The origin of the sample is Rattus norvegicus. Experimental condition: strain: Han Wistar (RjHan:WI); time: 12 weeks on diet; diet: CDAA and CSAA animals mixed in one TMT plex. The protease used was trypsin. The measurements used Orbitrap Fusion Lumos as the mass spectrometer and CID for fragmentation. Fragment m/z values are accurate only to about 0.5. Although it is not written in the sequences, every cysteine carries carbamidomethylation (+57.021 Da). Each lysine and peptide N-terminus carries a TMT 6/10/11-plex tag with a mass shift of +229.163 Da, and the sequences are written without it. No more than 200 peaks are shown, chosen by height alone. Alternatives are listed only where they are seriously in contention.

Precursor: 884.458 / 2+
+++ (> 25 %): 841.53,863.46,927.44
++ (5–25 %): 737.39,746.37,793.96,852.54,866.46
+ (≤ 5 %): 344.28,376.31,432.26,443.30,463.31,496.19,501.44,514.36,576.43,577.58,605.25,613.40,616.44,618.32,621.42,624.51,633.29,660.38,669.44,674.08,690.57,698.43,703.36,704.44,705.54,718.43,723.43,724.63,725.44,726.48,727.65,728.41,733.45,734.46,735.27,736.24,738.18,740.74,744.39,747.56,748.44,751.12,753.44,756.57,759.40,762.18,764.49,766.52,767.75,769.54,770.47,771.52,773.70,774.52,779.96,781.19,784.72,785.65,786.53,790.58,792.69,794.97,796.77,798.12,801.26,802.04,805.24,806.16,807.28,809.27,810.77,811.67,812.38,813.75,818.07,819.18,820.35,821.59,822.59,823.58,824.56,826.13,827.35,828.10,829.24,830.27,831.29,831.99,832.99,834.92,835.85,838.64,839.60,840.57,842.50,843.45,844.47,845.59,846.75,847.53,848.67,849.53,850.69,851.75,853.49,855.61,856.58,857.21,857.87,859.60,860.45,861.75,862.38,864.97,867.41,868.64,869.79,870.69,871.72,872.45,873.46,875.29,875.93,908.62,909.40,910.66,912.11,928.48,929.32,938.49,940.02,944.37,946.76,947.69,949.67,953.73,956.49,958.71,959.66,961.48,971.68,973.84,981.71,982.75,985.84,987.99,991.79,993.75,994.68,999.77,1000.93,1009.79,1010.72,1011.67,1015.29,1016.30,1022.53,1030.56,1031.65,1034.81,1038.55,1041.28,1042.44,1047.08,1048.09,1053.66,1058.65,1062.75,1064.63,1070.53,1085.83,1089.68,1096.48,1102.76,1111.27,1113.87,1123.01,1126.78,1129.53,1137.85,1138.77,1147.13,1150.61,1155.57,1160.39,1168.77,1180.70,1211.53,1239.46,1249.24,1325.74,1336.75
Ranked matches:
* NVAVLDPPDADHLY 99%
Molecular formula: C77[13C]4H123N18[15N]O25; Explained intensity: 41%; Bonds covered: 8 of 13; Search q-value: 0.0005; Neutral mass: 1766.901 Da; Specificity: one end was not made by the enzyme; Residues whose order the peaks leave open: N1-A3, P7-D9, A10-D11
Peak assignments: b3-H2O 496.19; b3 514.36; b4 613.40; y5 618.32; b5 726.48; b5 iso1 727.65; b12(2+) 737.39; b13(2+) 793.96; b6 841.53; b6 iso1 842.50; y8-H2O 909.40; y8 927.44; y8 iso1 928.48; b9 1150.61; b11 1336.75